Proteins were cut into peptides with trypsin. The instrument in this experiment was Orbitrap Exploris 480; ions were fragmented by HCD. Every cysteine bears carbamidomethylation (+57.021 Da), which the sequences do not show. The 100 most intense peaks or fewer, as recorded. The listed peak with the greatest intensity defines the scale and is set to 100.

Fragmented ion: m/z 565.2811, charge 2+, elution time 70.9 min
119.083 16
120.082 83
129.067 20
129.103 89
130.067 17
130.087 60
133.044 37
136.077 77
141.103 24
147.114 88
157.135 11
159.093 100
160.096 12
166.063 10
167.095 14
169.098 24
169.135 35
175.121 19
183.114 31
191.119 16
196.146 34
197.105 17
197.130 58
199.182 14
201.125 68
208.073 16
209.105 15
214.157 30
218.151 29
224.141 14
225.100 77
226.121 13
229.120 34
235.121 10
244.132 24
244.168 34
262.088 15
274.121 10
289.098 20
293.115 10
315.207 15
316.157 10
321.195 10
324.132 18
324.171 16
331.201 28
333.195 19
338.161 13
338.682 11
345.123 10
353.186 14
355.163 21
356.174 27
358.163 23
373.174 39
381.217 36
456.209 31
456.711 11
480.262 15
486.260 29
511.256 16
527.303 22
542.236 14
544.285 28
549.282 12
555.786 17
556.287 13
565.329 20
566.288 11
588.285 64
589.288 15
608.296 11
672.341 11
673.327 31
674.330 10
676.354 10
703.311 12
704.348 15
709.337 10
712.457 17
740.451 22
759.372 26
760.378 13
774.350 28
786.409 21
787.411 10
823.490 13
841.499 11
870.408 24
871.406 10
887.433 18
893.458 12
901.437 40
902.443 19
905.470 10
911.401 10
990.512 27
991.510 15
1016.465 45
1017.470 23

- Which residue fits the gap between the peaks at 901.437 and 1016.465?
  Measured gap 115.028 versus residue mass 115.027: a match to aspartate (D).

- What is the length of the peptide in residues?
  The peptide is 9 residues long.

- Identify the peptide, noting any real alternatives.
  - IDN[Deamidated]LEYYAK: 90%

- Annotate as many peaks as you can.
  147.114 y1 +K, 218.151 y2 +A, 381.217 y3 +Y, 544.285 y4 +Y, 673.327 y5 +E, 786.409 y6 +L, 901.437 y7 +N[Deamidated], 1016.465 y8 +D, 229.120 b2 +ID, 129.103 y1-H2O, 130.087 y1-NH3, 201.125 a2, 358.163 internal-N[Deamidated]LE, 136.077 imm. Y, 674.330 y5 isotope, 787.411 y6 isotope, 902.443 y7 isotope, 1017.470 y8 isotope

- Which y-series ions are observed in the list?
  y1, y2, y3, y4, y5, y6, y7 and y8.